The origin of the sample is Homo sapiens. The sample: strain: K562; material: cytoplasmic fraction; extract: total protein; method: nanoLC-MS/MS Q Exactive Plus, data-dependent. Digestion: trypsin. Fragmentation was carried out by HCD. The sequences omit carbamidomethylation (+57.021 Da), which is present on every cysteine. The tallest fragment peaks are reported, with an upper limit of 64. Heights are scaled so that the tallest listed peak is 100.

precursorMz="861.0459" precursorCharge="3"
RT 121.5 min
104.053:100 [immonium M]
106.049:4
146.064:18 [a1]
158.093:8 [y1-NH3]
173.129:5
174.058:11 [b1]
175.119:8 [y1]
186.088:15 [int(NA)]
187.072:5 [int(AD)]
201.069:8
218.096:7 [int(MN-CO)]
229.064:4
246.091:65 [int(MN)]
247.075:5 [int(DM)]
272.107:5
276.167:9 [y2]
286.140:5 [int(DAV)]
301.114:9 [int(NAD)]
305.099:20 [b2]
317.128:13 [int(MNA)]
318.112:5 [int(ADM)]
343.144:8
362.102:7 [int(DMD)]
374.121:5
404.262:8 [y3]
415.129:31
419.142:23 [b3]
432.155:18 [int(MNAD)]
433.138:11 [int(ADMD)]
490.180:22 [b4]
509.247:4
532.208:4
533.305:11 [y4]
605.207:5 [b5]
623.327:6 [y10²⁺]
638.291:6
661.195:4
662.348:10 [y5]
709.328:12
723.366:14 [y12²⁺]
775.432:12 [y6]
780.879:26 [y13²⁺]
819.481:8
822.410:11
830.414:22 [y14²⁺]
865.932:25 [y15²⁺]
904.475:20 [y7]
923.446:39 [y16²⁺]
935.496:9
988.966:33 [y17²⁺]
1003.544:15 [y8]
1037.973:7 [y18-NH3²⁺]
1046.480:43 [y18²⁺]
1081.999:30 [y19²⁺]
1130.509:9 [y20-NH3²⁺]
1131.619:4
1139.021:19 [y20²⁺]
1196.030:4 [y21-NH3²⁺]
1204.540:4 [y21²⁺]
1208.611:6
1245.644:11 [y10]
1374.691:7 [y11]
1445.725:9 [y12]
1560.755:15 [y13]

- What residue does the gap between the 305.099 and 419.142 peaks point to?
  The difference is 114.043, which corresponds to asparagine (N), residue mass 114.043.

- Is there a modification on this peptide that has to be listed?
  Yes; acetylation on the N-terminus.

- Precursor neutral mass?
  2580.116 Da, the result of (m/z minus 1.00728) times 3.

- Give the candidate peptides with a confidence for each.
  [Acetyl]-MMNADMDAVDAENQVELEEKTR (confident, 99%)

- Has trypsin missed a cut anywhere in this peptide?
  Yes: after K20 (1 in all).

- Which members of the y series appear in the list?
  y1, y2, y3, y4, y5, y6, y7, y8, y10, y11, y12, y13, y14, y15, y16, y17, y18, y19, y20 and y21.